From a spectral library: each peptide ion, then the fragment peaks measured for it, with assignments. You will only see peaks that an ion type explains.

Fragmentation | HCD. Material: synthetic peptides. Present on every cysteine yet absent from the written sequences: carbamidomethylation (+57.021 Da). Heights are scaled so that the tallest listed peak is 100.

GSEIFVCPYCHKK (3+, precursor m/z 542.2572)
117.066 7 a2
120.081 5 imm(F)
127.050 11 b2-H2O
129.102 2 y1-H2O
133.043 5 imm(C(cam))
145.061 14 b2
147.113 3 y1
189.086 2 internal SE-CO
199.071 2 internal SE-H2O
215.139 5 internal EI-CO
217.081 4 internal SE
219.149 6 internal FV-CO
225.123 1 internal EI-H2O
233.164 3 internal IF-CO
243.133 3 internal EI
247.144 4 internal FV
256.092 28 b3-H2O
260.106 5 internal VC
261.159 6 internal IF
274.103 19 b3
275.207 2 y2
359.192 5 a4
369.175 2 b4-H2O
372.190 3 internal EIF-H2O
387.186 6 b4
390.202 3 internal EIF
407.173 7 internal FVC
412.265 2 y3
416.709 6 y6++
451.223 1 y10+++
496.725 39 y7++
516.243 1 b5-H2O
534.257 1 b5
536.254 23 precursor-H2O+++
546.259 28 y8++
572.297 2 y4
615.313 2 b6-H2O
619.793 100 y9++
676.335 62 y10++
686.307 2 internal PYCHK
731.850 12 y11-H2O++
740.856 28 y11++
832.412 28 y6
992.440 13 y7
1091.514 4 y8
1238.583 1 y9
Confidence in the match: 99%

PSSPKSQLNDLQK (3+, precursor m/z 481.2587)
129.102 15 y1-H2O
130.086 5 y1-NH3
147.113 14 y1
157.097 13 a2
167.082 4 b2-H2O
185.092 15 b2
226.154 9 internal PK
240.133 3 b5-H2O++
242.149 2 internal QL
254.113 7 b3-H2O
257.159 3 y2-H2O
258.144 4 y2-NH3
272.123 5 b3
275.171 4 y2
313.185 3 internal SPK
348.173 3 b7-NH3++
356.685 3 b7++
388.255 12 y3
413.225 3 b8++
470.244 3 b9++
475.256 15 precursor-H2O+++
475.586 20 precursor-NH3+++
497.270 3 b5
503.282 6 y4
519.248 3 b10-NH3++
527.760 26 b10++
537.300 6 y9++
575.791 3 b11-NH3++
577.317 4 y10-NH3++
584.305 5 b6
585.826 42 y10++
617.323 15 y5
620.339 7 y11-H2O++
620.834 7 y11-NH3++
629.342 55 y11++
648.333 3 b12++
663.855 12 y12-H2O++
664.348 11 y12-NH3++
672.858 100 y12++
730.410 13 y6
858.462 3 y7
945.495 12 y8
1054.522 3 b10
1167.600 3 b11
Confidence in the match: 99%

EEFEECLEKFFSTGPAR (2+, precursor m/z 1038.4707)
102.055 7 a1
120.081 52 imm(F)
133.043 5 imm(C(cam))
175.119 24 y1
231.096 23 a2
241.081 25 b2-H2O
246.126 9 internal CL-CO
249.123 12 internal EF-CO
259.092 80 b2
272.069 5 internal EC-H2O
274.121 9 internal CL
277.119 44 internal EF
290.081 9 internal EC
326.180 9 y3-NH3
343.208 11 y3
383.204 8 y4-NH3
388.149 34 b3-H2O
400.231 21 y4
401.112 12 internal EEC-H2O
403.164 15 internal ECL
406.160 50 b3
419.124 10 internal EEC
501.278 21 y5
517.190 18 b4-H2O
532.204 5 internal EECL
535.198 17 b4
566.194 5 internal FEEC
588.311 47 y6
646.236 10 b5-H2O
664.245 9 b5
706.854 20 y12++
735.379 64 y7
762.367 8 y13-H2O++
771.375 13 y13++
771.883 20 y13++ isotope
824.274 7 b6
826.891 6 y14-H2O++
835.900 10 y14++
836.403 16 y14++ isotope
882.448 100 y8
909.430 22 y15++
937.362 6 b7
993.507 10 y9-NH3
1010.541 87 y9
1029.464 23 precursor-H2O++
1121.575 8 y10-H2O
1139.584 88 y10
1252.661 49 y11
1324.537 5 b10-NH3
1412.693 49 y12
1541.744 31 y13
1670.792 10 y14
Confidence in the match: 99%

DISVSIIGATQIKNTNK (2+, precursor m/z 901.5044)
129.103 18 y1-H2O
130.085 6 y1-NH3
147.112 11 y1
201.123 17 a2
229.118 21 b2
261.156 7 y2
298.139 31 b3-H2O
316.149 21 b3
362.203 6 y3
387.223 6 a4
397.209 30 b4-H2O
415.220 7 b4
476.246 16 y4
484.242 25 b5-H2O
502.251 19 b5
594.334 8 y11++
597.320 26 b6-H2O
604.338 17 y5
615.331 12 b6
650.890 6 y12++
694.394 20 y13++
710.413 5 b7-H2O
717.423 9 y6
743.934 13 y14++
787.454 23 y15++
843.994 6 y16++
845.483 9 y7
929.507 7 y8-NH3
946.527 27 y8
1017.560 18 y9
1057.564 10 y10-NH3
1074.588 100 y10
1170.637 6 y11-NH3
1187.674 78 y11
1283.718 6 y12-NH3
1300.740 19 y12
1387.789 46 y13
1573.887 7 y15
Confidence in the match: 99%